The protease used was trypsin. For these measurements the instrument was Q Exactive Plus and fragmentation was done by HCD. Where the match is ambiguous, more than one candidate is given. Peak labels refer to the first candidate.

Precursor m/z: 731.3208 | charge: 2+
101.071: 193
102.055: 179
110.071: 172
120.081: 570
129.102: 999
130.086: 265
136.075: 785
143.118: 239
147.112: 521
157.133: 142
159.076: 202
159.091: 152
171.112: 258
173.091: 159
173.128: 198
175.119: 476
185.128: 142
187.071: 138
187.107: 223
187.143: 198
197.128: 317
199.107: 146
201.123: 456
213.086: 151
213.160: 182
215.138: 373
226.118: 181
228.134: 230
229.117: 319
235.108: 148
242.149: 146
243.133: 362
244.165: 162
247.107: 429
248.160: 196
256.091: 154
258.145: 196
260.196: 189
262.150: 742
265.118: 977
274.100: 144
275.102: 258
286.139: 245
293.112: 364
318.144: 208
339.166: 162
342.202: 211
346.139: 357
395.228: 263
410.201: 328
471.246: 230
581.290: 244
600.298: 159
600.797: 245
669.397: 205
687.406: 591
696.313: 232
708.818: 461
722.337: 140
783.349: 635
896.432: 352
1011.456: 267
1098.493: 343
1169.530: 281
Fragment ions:
mz,ion
129.10,y1-H2O
265.12,a2
136.08,immonium Y
783.35,y7
120.08,immonium F
147.11,y1
293.11,b2
346.14,b3-H2O
896.43,y8
1098.49,y10
1169.53,y11
1011.46,y9
130.09,y1-NH3
395.23,y3
275.10,b2-H2O
581.29,y5
696.31,y6
248.16,y2
102.06,a1
Possible identities:
1. EYASDLSDADFTK	very high
Molecular formula: C63H92N14O26; Monoisotopic mass: 1460.6307 Da; Share of listed intensity explained: 42%; Bond coverage: 10 of 12